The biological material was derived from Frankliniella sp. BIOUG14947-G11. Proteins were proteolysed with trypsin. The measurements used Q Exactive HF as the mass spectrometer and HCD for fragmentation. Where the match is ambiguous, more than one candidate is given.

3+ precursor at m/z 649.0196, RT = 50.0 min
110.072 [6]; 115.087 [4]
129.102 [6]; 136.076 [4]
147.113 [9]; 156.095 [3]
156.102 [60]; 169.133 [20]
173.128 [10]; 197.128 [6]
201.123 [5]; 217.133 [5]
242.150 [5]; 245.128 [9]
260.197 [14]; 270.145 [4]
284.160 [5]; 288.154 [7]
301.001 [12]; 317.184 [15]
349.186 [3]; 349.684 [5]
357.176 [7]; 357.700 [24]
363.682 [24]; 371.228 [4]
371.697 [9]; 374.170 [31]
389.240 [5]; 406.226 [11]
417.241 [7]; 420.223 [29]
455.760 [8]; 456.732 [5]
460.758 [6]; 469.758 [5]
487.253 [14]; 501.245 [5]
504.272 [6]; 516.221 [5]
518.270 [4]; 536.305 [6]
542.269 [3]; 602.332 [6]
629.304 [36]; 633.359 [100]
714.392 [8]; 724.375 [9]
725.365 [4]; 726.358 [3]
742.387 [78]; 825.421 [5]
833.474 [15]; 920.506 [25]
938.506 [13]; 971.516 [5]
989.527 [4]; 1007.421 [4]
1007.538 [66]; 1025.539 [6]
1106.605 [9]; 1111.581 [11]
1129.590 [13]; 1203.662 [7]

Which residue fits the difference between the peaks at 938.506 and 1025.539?
The gap equals 87.033 and corresponds to serine (S), which has a residue mass of 87.032.

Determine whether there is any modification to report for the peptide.
Yes, this peptide has lactylation on K11.

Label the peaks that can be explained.
y1 at 147.113 | y2 at 260.197 | y3 at 389.240 | y4 at 536.305 | y5 at 633.359 | y5²⁺ at 317.184 | y6 at 833.474 | y6²⁺ at 417.241 | y7 at 920.506 | y7²⁺ at 460.758 | y8 at 1007.538 | y8²⁺ at 504.272 | y9 at 1106.605 | y10 at 1203.662 | y10²⁺ at 602.332 | b2 at 201.123 | b4 at 501.245 | b5 at 629.304 | b6 at 742.387 | b6²⁺ at 371.697 | b7²⁺ at 420.223 | b8 at 938.506 | b8²⁺ at 469.758 | b9 at 1025.539 | y1-H2O at 129.102 | y3-H2O at 371.228 | y8-H2O at 989.527 | y12-NH3²⁺ at 714.392 | b6-H2O at 724.375 | b6-NH3 at 725.365 | a2 at 173.128 | internal PV-CO at 169.133 | internal PV at 197.128 | internal PF-CO at 217.133 | internal QL at 242.150 | internal PF at 245.128 | internal SK[+72.0211]-H2O at 270.145 | internal PVS at 284.160 | internal SK[+72.0211] at 288.154 | internal PFE at 374.170 | internal PFEI at 487.253 | internal SYHQ at 516.221 | internal YHQL at 542.269 | immonium H at 110.072 | immonium Y at 136.076

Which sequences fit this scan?
#1 LSYHQLPVSSK[+72.0211]PFEIK [probable, 90%]

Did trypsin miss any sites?
There are none.

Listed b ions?
b2, b4, b5, b6, b7, b8 and b9.